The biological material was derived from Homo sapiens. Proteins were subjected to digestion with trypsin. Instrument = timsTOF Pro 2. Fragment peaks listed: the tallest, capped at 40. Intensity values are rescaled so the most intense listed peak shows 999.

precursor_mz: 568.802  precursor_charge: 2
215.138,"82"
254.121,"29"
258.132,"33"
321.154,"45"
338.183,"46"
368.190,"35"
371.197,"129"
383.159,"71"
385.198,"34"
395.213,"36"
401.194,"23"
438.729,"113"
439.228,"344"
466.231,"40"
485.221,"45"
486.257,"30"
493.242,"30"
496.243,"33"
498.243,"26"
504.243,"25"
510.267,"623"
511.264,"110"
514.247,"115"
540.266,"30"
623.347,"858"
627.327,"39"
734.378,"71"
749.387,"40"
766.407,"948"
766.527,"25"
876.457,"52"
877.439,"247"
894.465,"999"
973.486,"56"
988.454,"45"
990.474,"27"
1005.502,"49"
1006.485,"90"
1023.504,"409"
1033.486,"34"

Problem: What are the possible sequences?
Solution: LEQE(me)IATYR
Confidence: 90%

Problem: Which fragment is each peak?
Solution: 215.138: a2+ | 321.154: y2-NH3+ | 338.183: y2+ | 371.197: b3+ | 438.729: y7-H2O++ | 439.228: y3+ | 486.257: a4+ | 493.242: y4-NH3+ | 496.243: b4-H2O+ | 510.267: y4+ | 514.247: b4+ | 623.347: y5+ | 627.327: b5+ | 749.387: y6-NH3+ | 766.407: y6+ | 876.457: y7-H2O+ | 877.439: y7-NH3+ | 894.465: y7+ | 1005.502: y8-H2O+ | 1006.485: y8-NH3+ | 1023.504: y8+